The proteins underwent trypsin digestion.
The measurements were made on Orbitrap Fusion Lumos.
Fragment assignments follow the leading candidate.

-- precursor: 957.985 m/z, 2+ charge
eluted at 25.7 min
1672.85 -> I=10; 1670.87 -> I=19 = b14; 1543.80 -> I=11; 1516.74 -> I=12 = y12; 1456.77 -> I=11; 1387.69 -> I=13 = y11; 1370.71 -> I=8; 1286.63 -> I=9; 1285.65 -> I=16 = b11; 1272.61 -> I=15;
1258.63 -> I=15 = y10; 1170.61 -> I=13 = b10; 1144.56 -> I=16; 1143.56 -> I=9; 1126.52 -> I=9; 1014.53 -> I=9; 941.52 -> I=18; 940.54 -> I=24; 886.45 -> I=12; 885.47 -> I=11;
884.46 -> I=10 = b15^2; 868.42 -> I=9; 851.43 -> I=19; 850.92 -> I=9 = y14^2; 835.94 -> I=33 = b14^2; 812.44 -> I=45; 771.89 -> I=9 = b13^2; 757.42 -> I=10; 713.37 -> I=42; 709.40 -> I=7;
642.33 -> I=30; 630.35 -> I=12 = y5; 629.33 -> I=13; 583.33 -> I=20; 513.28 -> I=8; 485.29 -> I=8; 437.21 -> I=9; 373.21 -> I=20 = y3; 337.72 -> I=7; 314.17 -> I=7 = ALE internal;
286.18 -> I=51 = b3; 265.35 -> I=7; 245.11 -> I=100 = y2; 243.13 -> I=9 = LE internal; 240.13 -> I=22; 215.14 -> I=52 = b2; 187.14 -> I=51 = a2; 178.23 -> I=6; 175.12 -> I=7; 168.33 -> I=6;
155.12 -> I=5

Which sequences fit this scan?
1. TLALEEEQKQDKEKPE [99%]